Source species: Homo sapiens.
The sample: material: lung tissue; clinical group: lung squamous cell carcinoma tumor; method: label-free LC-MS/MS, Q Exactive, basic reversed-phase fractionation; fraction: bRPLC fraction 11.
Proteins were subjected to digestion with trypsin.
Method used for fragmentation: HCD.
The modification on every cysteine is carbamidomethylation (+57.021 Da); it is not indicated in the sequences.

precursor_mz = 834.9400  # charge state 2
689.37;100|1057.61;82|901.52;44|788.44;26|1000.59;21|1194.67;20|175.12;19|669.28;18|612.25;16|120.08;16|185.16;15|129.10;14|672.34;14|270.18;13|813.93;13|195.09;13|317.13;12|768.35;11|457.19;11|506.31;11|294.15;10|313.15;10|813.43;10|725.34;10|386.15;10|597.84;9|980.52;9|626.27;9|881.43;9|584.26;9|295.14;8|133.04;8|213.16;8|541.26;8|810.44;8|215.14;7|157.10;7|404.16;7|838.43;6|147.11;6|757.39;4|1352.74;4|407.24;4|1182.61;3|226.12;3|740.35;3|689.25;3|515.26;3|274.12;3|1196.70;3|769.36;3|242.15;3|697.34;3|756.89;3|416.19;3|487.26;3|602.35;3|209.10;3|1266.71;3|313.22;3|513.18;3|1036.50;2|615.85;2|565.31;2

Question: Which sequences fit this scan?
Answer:
  [+43.0058]-LCSAHGVLVPGGFGVR (0.99)

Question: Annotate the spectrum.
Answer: 120.08: F immonium, 129.10: a1, 133.04: C(cam) immonium, 157.10: b1, 175.12: y1, 185.16: VL-28 internal, 195.09: HG internal, 209.10: AH internal, 213.16: VL internal, 270.18: GVL internal, 294.15: HGV internal, 317.13: b2, 386.15: b3-18, 404.16: b3, 407.24: HGVL internal, 416.19: PGGFG internal, 457.19: b4-18, 515.26: PGGFGV internal, 584.26: a5, 597.84: y12(2+), 612.25: b5, 669.28: b6, 672.34: y7-17, 689.37: y7, 740.35: a7, 756.89: y15(2+), 757.39: y15(2+) iso1, 768.35: b7, 788.44: y8, 881.43: b8, 901.52: y9, 1000.59: y10, 1057.61: y11, 1194.67: y12, 1352.74: y14

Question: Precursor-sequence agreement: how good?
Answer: Calculated m/z 834.9356 implies an error of +5.3 ppm.

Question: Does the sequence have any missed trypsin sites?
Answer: Missed sites: 0.

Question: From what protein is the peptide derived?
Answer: CTP synthase 1 (CTPS1, P17812), residues 361 to 376.

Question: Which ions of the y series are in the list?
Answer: y1, y7, y8, y9, y10, y11, y12, y14 and y15.